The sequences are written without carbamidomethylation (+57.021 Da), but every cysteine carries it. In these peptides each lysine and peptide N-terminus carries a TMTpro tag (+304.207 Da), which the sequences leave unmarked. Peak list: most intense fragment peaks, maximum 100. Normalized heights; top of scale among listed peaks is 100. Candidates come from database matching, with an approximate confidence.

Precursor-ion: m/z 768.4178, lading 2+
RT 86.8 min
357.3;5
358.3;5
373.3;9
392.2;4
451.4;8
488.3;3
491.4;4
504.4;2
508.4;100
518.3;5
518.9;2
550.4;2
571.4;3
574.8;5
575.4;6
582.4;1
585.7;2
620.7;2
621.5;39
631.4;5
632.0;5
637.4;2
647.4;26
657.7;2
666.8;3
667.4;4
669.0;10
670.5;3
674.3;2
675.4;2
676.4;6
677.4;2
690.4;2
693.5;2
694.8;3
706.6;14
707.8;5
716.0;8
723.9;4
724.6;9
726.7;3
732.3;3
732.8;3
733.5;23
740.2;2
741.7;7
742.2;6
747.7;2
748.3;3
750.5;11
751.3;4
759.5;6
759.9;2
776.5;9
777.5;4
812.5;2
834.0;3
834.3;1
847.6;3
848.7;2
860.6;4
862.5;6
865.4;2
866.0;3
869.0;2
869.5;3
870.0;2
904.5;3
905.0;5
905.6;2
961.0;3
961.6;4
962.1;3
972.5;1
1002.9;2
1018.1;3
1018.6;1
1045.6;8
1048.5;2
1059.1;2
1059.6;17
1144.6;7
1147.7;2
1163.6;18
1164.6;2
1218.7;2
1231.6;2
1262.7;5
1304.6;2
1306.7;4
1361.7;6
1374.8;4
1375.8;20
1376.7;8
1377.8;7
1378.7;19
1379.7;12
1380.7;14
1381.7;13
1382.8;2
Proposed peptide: SVGQWWDVVR
Reliability: 0.90
Formula: C65[13C]7H107N17[15N]2O18; Mass error: -0.4 ppm; Matched intensity: 13%; Bonds covered: 8 of 9; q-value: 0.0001; Source protein: Tetratricopeptide repeat family (KY5_6582, A0A291QIG9); Species: Streptomyces formicae; Order not shown by the fragments: G3-Q4
Peak labels:
b7	1163.6
y3	373.3
y8	1045.6
y9	1144.6
b4	676.4
b5	862.5
b9	1361.7
b8	1262.7
y6	860.6
b1	392.2
b2	491.4
y4	488.3
b7 iso1	1164.6
b6	1048.5
y5	674.3
b4 iso1	677.4

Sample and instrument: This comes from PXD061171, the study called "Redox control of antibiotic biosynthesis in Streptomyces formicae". Source species: Streptomyces formicae. Sample conditions: material: whole-cell biomass; medium: SFM agar; time: 5 days growth. Enzyme: trypsin. Tandem mass spectra were obtained on Orbitrap Eclipse by means of CID fragmentation. Fragment m/z values are accurate only to about 0.5.